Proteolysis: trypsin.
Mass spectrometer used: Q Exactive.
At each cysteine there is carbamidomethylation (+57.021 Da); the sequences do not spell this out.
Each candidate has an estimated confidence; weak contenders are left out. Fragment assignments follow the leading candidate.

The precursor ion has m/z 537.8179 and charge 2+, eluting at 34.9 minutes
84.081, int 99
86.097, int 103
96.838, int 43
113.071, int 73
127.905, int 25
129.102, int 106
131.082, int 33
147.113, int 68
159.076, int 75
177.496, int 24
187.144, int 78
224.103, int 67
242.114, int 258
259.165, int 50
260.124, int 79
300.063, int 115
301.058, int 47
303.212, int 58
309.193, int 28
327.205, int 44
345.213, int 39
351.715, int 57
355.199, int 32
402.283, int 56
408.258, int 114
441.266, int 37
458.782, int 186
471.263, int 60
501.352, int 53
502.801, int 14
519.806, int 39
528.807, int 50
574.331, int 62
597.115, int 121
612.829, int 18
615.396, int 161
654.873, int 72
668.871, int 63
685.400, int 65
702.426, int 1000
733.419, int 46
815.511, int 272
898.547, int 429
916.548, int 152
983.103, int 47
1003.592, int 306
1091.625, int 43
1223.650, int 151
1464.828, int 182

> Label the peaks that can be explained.
84.081 [K-17 immonium] | 86.097 [L/I immonium] | 129.102 [y(1)-18] | 131.082 [a(2)] | 147.113 [y(1)] | 159.076 [b(2)] | 242.114 [b(3)-18] | 260.124 [b(3)] | 303.212 [y(2)] | 351.715 [y(6)^2] | 355.199 [b(4)-18] | 402.283 [y(3)] | 408.258 [y(7)^2] | 458.782 [y(8)^2] | 501.352 [y(4)] | 528.807 [precursor-18^2] | 615.396 [y(5)] | 685.400 [y(6)-17] | 702.426 [y(6)] | 815.511 [y(7)] | 898.547 [y(8)-18] | 916.548 [y(8)] | 1003.592 [y(9)]

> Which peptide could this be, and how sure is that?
{"ASTISNVVRK": 0.99}

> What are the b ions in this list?
b2 and b3.